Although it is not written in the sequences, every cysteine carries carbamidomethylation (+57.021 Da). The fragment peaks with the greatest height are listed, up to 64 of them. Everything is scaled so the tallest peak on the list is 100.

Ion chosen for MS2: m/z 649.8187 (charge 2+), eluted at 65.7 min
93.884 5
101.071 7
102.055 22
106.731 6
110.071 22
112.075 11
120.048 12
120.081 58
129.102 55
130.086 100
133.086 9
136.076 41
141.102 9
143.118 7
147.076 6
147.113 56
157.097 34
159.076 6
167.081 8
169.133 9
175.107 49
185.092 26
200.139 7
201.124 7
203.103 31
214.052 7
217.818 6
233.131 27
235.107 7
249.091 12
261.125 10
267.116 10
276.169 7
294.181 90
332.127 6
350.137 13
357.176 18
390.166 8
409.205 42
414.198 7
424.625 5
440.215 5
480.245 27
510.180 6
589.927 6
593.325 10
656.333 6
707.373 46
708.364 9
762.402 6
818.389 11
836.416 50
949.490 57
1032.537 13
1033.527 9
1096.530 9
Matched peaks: y1 147.113, y2 294.181, y3 409.205, y4 480.245, y5 593.325, y6 707.373, y7 836.416, y8 949.490, y9 1096.530, b2 203.103, b3 350.137, y1-18 129.102, y1-17 130.086, y2-18 276.169, y9-64 1032.537, b2-18 185.092, b3-18 332.127, a2 175.107, internal-M(+15.99)L-28 233.131, internal-TM(+15.99) 249.091, internal-M(+15.99)L 261.125, internal-LEN 357.176, internal-M(+15.99)LE 390.166, internal-NLAD 414.198, immonium E 102.055, immonium F 120.081
Matches:
- TTM(+15.99)LENLADFK [99%]
Modified residues: oxidation on M3
Formula: C56H91N13O20S
Calculated mass: 1297.6224 Da
Error: +0.3 ppm
Share of listed intensity explained: 74%
Protein match: Hydrogenase/urease maturation factor HypB (hypB, O25560)
Location: 60-70
Protein's organism: Helicobacter pylori

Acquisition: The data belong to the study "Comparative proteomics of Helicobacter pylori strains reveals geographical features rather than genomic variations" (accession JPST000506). The sample: organism: Helicobacter pylori. The sample was digested using trypsin.